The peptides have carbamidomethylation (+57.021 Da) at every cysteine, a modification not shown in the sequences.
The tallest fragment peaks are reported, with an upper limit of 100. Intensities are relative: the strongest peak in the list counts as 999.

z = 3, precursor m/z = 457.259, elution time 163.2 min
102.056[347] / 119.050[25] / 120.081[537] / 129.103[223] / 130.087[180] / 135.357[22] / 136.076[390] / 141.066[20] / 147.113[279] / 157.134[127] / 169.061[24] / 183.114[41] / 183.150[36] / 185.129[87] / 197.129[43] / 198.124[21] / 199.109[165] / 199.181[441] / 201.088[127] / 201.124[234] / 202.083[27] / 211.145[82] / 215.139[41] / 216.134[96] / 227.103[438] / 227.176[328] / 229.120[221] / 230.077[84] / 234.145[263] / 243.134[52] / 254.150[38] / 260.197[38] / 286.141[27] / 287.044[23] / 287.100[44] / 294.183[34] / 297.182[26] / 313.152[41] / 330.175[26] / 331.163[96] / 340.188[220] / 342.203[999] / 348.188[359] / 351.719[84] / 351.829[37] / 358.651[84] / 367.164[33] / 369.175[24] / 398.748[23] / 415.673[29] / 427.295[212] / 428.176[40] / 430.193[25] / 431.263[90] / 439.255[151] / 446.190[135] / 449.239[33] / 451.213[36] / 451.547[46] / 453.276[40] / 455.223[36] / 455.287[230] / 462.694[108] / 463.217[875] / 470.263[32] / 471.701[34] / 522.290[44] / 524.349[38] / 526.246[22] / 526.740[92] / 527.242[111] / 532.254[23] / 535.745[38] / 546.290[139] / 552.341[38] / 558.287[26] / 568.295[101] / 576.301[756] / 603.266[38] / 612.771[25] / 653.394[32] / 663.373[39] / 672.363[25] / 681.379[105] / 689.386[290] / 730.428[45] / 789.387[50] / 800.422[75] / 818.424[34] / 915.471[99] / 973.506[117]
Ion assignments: y1 +K = 147.113, y2 +S = 234.145, y3 +N = 348.188, y4 +D = 463.217, y5 +I = 576.301, y6 +L = 689.386, y7 +E = 818.424, y8 +P = 915.471, b2 +IL = 227.176, b3 +D = 342.203, b4 +L = 455.287, b5 +P = 552.341, b6 +E = 681.379, y1-H2O = 129.103, y1-NH3 = 130.087, y2-H2O = 216.134, y3-H2O = 330.175, y3-NH3 = 331.163, y4-NH3 = 446.190, y5-H2O = 558.287, y6-NH3 = 672.363, y7-H2O = 800.422, y8-H2O(2+) = 449.239, b6-H2O = 663.373, a2 = 199.181, a4 = 427.295, a5 = 524.349, LP-CO internal = 183.150, PE-CO internal = 199.109, LD-CO internal = 201.124, NS internal = 202.083, LP internal = 211.145, EL-CO internal = 215.139, PE internal = 227.103, LD internal = 229.120, DN internal = 230.077, EL internal = 243.134, LPE internal = 340.188, IDNS internal = 430.193, LDLP internal = 439.255, PELID internal = 568.295, imm(E) = 102.056
Candidate: ILDLPELIDNSK
Confidence in the match: 0.99
Competing matches: none
Modifications: none; Calculated monoisotopic mass: 1368.7500 Da; Backbone bonds with an ion: 10 of 11; Source protein: Succinyl-CoA:glutarate CoA-transferase (SUGCT, Q9HAC7); Protein positions: 297-308; Protein's organism: Homo sapiens; Observed mass: 1368.755 Da

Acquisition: Species sampled: Homo sapiens. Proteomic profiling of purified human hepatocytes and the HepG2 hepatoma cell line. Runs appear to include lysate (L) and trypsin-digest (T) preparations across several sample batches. Conditions of this sample: method: Q Exactive, LC-MS/MS. Digestion of the proteins employed trypsin. Ion dissociation was performed by HCD.